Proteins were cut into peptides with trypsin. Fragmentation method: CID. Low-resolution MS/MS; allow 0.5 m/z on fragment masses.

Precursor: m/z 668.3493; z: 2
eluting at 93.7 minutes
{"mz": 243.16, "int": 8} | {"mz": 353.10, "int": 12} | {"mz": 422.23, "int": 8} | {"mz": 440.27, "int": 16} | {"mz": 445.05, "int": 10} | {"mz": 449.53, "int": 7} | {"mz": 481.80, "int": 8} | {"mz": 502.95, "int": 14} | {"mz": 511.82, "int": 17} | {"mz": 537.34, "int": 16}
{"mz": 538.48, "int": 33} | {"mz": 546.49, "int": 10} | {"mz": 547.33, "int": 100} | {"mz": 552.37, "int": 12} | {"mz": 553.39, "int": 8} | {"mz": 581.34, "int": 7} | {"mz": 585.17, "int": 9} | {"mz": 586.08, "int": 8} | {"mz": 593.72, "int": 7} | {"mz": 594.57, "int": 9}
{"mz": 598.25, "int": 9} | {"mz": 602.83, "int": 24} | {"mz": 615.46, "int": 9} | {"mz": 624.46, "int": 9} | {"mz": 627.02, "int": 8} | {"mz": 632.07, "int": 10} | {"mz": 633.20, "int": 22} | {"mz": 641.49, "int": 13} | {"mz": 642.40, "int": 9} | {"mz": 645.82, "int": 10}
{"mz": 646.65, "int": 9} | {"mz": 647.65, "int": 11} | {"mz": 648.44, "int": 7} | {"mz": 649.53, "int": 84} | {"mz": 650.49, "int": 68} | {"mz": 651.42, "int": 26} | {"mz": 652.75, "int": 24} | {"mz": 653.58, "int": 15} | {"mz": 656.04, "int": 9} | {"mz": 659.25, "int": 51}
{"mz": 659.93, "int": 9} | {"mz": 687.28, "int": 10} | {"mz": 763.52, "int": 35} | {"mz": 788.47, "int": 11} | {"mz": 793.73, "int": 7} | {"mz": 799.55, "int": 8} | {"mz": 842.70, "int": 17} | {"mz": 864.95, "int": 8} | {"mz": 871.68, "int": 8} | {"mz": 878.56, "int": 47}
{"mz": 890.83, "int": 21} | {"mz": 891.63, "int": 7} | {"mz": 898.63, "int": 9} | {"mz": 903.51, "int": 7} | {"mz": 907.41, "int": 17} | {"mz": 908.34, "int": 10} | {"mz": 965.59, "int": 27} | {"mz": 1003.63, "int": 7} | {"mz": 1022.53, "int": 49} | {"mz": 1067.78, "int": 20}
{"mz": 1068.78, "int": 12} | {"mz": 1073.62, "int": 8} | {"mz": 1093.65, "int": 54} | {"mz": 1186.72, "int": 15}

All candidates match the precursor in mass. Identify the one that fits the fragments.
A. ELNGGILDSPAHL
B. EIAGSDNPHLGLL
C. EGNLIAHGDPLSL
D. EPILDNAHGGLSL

Best fit: B

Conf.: secure, 99%
Fragment matches:
  552.37 y5+
  649.53 y6+
  763.52 y7+
  878.56 y8+
  965.59 y9+
  1022.53 y10+
  511.82 y10++
  1093.65 y11+
  547.33 y11++
  243.16 b2+
  687.28 b7+
  546.49 b11++
  538.48 y11-H2O++
  440.27 b5-H2O+
  903.51 b9-H2O+
  1073.62 b11-H2O+
  1186.72 b12-H2O+
  659.25 prec-H2O++